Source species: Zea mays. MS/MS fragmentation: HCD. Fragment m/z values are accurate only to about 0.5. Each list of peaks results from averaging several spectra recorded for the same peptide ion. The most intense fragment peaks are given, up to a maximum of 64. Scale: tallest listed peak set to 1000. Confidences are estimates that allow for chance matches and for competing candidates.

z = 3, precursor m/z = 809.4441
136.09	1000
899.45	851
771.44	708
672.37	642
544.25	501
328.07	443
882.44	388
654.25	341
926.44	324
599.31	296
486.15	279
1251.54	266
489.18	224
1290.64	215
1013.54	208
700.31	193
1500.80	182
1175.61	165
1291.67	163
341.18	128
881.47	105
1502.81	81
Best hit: IILDGSPETPIDYIQVQIANVK
Est. probability: 0.90
PTMs: none | Formula: C110H180N26O35 | Calculated monoisotopic mass: 2425.3104 Da | Explained intensity: 80% | Stretches of unproven order: I1-S6, P7-T9, P10-I11, Y13-I14, I18-K22
Identified fragments: 136.09 -> Y immonium, 544.25 -> y5, 599.31 -> b6, 654.25 -> y6-H2O, 672.37 -> y6, 771.44 -> y7, 881.47 -> y8-H2O, 882.44 -> y8-NH3, 899.45 -> y8, 926.44 -> b9, 1175.61 -> y10, 1251.54 -> b12, 1290.64 -> y11, 1291.67 -> y11 iso1, 1500.80 -> y13